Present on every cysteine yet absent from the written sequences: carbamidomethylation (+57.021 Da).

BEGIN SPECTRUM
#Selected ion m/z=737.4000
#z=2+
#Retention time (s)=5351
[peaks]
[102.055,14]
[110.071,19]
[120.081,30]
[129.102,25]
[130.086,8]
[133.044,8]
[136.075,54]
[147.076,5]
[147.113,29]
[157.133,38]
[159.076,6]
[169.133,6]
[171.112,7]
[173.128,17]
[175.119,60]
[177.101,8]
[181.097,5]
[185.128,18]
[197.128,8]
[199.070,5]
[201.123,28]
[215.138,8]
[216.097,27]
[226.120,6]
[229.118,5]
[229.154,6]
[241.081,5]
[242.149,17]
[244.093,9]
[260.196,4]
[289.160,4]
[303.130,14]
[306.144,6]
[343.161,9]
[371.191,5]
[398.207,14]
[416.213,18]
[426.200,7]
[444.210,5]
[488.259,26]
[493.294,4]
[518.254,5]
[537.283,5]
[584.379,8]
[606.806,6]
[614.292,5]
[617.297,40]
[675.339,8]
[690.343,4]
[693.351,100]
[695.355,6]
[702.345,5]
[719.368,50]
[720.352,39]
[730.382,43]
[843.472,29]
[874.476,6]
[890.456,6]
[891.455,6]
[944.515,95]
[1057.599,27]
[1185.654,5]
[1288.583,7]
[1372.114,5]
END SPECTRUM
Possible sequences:
- LSSQITLLEAQNR isolated at M+1 | 90%
Modifications: none
Monoisotopic mass: 1471.7995 Da
Share of listed intensity explained: 39%
Protein's organism: Homo sapiens
Neutral mass: 1472.785 Da (M+1 peak)
Ions assigned: 102.055 -> imm. E, 173.128 -> a2, 175.119 -> y1, 201.123 -> b2, 289.160 -> y2, 303.130 -> internal SSQ, 398.207 -> b4-H2O, 416.213 -> b4, 488.259 -> y4, 617.297 -> y5, 730.382 -> y6, 843.472 -> y7, 944.515 -> y8, 1057.599 -> y9, 1185.654 -> y10

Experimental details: Source species: Homo sapiens. The sample: material: cultured cells; medium: RPMI 1640 with 10% fetal calf serum. Digested with trypsin. Frag. method: HCD.